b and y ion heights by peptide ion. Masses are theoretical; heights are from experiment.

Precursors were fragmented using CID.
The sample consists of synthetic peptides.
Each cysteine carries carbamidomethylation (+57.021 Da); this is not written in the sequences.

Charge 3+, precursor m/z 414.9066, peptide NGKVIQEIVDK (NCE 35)
147.11(400) [y1]; 200.12(200) [b4++]; 237.65(900) [y4++]; 256.66(3501) [b5++];
262.14(1600) [y2]; 300.17(1800) [b3]; 302.17(600) [y5++]; 320.69(9999) [b6++];
361.21(8100) [y3]; 366.20(3300) [y6++]; 385.21(3401) [b7++]; 399.24(6601) [b4];
422.74(1500) [y7++]; 441.76(3100) [b8++]; 472.28(1899) [y8++]; 474.29(5297) [y4];
491.29(700) [b9++]; 512.32(3300) [b5]; 536.32(100) [y9++]; 548.80(500) [b10++];
564.83(1300) [y10++]; 603.33(9501) [y5]; 640.38(1100) [b6]; 731.39(5097) [y6];
769.42(1899) [b7]; 844.48(100) [y7]

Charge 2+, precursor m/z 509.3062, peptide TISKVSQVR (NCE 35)
175.12(600) [y1]; 215.14(1200) [b2]; 215.64(2400) [b4++]; 274.19(400) [y2];
302.17(500) [b3]; 358.72(900) [y6++]; 402.25(9999) [y3]; 430.27(500) [b4];
458.78(800) [y8++]; 489.28(6000) [y4]; 529.33(1400) [b5]; 588.35(7699) [y5];
616.37(200) [b6]; 716.44(1500) [y6]; 744.43(200) [b7]; 803.47(7597) [y7];
843.49(400) [b8]

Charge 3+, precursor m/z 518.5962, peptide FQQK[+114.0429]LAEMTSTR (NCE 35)
175.12(400) [y1]; 232.63(600) [y4++]; 276.13(4099) [b2]; 298.15(1200) [y5++];
323.67(100) [b4++]; 362.67(1000) [y6++]; 363.20(5698) [y3]; 380.21(1800) [b5++];
398.19(1200) [y7++]; 404.19(1600) [b3]; 415.73(7997) [b6++]; 454.73(500) [y8++];
464.25(9999) [y4]; 480.25(8500) [b7++]; 545.77(5097) [b8++]; 575.80(1300) [y9++];
595.29(6801) [y5]; 596.29(7699) [b9++]; 639.83(5400) [y10++]; 646.33(1800) [b4];
690.33(300) [b11++]; 703.86(1400) [y11++]; 724.33(5400) [y6]; 759.41(2500) [b5];
795.37(1200) [y7]; 830.45(1600) [b6]; 908.45(200) [y8]; 959.49(1000) [b7]

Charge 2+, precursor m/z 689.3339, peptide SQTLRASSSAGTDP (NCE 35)
216.10(100) [b2]; 231.10(300) [y2]; 389.17(200) [y4]; 430.23(100) [b4];
460.20(200) [y5]; 495.25(200) [b10++]; 523.76(100) [b11++]; 547.24(200) [y6];
574.29(600) [b12++]; 581.79(100) [y12++]; 586.33(800) [b5]; 631.80(9999) [b13++];
634.27(500) [y7]; 657.37(1100) [b6]; 721.30(200) [y8]; 744.40(1000) [b7];
792.34(400) [y9]; 831.43(600) [b8]; 918.46(700) [b9]; 948.44(500) [y10];
989.50(1000) [b10]; 1046.52(300) [b11]; 1061.52(200) [y11]; 1147.57(1100) [b12];
1162.57(500) [y12]; 1262.60(1000) [b13]

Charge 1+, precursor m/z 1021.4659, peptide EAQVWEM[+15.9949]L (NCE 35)
329.15(300) [b3]; 408.18(1100) [y3]; 428.21(800) [b4]; 594.26(9999) [y4];
614.29(3999) [b5]; 693.33(3501) [y5]; 743.34(6899) [b6]; 821.39(2400) [y6];
890.37(8900) [b7]; 892.42(200) [y7]

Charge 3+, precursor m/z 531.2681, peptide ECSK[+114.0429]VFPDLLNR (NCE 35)
175.12(300) [y1]; 258.17(100) [y4++]; 289.16(400) [y2]; 290.08(100) [b2];
315.68(200) [y5++]; 359.66(400) [b5++]; 364.21(9999) [y6++]; 377.11(100) [b3];
402.25(1600) [y3]; 433.20(2099) [b6++]; 437.74(3701) [y7++]; 481.72(400) [b7++];
487.28(1000) [y8++]; 515.33(1899) [y4]; 595.78(600) [b9++]; 608.35(500) [y9++];
619.25(200) [b4]; 630.36(1100) [y5]; 651.86(800) [y10++]; 652.32(600) [b10++];
709.34(400) [b11++]; 718.32(900) [b5]; 727.41(8100) [y6]; 731.88(400) [y11++];
865.39(1000) [b6]; 874.48(400) [y7]; 973.55(200) [y8]

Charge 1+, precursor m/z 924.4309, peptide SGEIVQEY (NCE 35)
274.10(200) [b3]; 387.19(700) [b4]; 439.18(1400) [y3]; 486.26(1700) [b5];
538.25(1000) [y4]; 614.31(2099) [b6]; 651.33(400) [y5]; 743.36(9999) [b7]

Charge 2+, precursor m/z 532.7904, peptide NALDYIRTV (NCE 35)
186.09(1786) [b2]; 219.13(2678) [y2]; 299.17(4465) [b3]; 375.24(3393) [y3];
383.71(714) [y6++]; 414.20(2678) [b4]; 423.73(4106) [b7++]; 440.25(1608) [y7++];
474.25(9999) [b8++]; 475.77(4106) [y8++]; 488.32(6786) [y4]; 577.26(1786) [b5];
651.38(2678) [y5]; 690.35(1428) [b6]; 766.41(7680) [y6]; 846.45(2678) [b7];
879.49(4465) [y7]; 947.49(1250) [b8]

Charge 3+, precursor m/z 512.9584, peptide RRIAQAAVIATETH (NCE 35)
156.08(1400) [y1]; 257.12(1899) [y2]; 313.21(200) [b2]; 348.72(200) [b6++];
384.24(700) [b7++]; 386.17(100) [y3]; 433.77(1200) [b8++]; 487.21(400) [y4];
490.31(1300) [b9++]; 525.83(1100) [b10++]; 558.25(500) [y5]; 576.35(1600) [b11++];
640.88(9999) [b12++]; 671.34(500) [y6]; 691.40(6401) [b13++]; 770.40(200) [y7]